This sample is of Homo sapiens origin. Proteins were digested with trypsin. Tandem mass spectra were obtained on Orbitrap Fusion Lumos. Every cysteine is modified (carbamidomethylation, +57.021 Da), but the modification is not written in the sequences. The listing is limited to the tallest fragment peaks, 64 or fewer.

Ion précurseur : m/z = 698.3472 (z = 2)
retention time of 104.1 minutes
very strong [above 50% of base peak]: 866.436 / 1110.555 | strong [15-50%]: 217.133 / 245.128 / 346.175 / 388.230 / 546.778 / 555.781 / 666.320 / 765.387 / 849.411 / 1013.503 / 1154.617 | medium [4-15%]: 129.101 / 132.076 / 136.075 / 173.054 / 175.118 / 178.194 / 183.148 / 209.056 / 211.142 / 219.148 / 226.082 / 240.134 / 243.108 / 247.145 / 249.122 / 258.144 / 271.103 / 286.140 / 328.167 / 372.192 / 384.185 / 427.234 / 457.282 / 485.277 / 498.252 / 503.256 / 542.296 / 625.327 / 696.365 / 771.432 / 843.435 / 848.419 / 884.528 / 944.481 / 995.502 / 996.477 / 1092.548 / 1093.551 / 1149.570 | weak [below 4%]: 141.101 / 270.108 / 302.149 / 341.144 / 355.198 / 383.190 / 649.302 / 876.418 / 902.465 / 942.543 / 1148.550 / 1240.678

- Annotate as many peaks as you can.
  175.118 is y_1, 388.230 is y_3, 503.256 is y_4, 666.320 is y_5, 765.387 is y_6, 866.436 is y_7, 1013.503 is y_8, 1110.555 is y_9, 555.781 is y_9^2+, 173.054 is b_2, 286.140 is b_3, 383.190 is b_4, 848.419 is y_7-18, 849.411 is y_7-17, 996.477 is y_8-17, 498.252 is y_8-18^2+, 1092.548 is y_9-18, 546.778 is y_9-18^2+, 876.418 is b_8-17, 258.144 is a_3, 355.198 is a_4, 183.148 is int IP-28, 211.142 is int IP, 217.133 is int PF-28, 245.128 is int PF, 249.122 is int FT, 328.167 is int PFT-18, 346.175 is int PFT, 136.075 is imm. Y, 1093.551 is y_9-18 M+1

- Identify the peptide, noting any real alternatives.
  N[Deamidated]GIPFTVYDNVR
Reliability: 98%

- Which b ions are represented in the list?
  b2, b3 and b4.

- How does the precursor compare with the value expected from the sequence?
  Calculated m/z: 698.3488; error: -2.3 ppm.

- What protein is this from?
  Hydroxyacid-oxoacid transhydrogenase, mitochondrial (ADHFE1, Q8IWW8), residues 100 to 111.

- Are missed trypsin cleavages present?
  It has none.